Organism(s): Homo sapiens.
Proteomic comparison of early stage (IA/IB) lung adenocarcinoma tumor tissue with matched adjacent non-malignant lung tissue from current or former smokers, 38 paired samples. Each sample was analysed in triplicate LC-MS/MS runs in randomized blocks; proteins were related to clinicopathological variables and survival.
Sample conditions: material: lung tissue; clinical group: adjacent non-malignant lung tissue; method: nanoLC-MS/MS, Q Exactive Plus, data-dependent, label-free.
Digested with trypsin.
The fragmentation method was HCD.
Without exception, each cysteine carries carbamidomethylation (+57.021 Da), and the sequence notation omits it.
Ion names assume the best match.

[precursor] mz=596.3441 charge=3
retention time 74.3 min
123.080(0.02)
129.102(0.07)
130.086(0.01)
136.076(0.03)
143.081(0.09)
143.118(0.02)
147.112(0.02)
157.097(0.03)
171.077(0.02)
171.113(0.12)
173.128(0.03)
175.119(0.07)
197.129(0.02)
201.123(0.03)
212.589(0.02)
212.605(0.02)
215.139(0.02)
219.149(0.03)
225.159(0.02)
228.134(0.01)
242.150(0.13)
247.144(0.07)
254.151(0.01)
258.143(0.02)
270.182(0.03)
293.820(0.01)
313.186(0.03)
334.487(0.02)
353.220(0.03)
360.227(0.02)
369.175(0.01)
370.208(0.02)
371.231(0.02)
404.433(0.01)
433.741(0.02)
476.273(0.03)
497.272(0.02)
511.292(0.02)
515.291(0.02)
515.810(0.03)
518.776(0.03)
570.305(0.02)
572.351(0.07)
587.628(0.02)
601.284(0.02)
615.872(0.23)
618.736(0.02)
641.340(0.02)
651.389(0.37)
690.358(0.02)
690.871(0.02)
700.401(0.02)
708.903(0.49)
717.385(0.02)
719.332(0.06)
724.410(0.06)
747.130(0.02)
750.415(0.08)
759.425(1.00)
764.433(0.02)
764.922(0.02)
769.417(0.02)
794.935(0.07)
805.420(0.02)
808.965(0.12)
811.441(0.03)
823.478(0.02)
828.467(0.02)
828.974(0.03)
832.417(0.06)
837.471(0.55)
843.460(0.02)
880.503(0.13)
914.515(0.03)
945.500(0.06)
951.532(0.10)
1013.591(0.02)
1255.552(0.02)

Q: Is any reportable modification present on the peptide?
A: Yes. What should be reported: deamidation on N5.

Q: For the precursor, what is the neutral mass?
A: Subtract 1.00728 from the m/z and multiply the result by 3: 1786.010 Da.

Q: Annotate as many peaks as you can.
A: 129.10: GV-CO internal; 143.12: a2; 157.10: GV internal; 171.11: b2; 173.13: VT-CO internal; 175.12: y1; 201.12: VT internal; 258.14: GVT internal; 270.18: b3; 353.22: b4-H2O; 360.23: VLF internal; 371.23: b4; 515.29: y5; 515.81: y9++; 572.35: y10++; 615.87: y11++; 651.39: y12++; 708.90: y13++; 750.42: y14-H2O++; 759.43: y14++; 808.97: y15++; 828.47: y16-H2O++; 828.97: y16-H2O++ iso1; 837.47: y16++; 914.52: y8-NH3; 1013.59: y9-NH3

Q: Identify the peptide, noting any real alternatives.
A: LGVTN[Deamidated]ASLVLFRPGSVR (very strong)

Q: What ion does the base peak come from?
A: It is y14++ at m/z 759.425: the last 14 residues (TNASLVLFRPGSVR), charge 2+.

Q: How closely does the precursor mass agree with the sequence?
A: Referenced to the computed m/z of 596.3440, the error is +0.2 ppm.

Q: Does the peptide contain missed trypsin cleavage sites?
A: It has none.

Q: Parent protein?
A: Limbic system-associated membrane protein (LSAMP, Q13449), residues 296 to 312.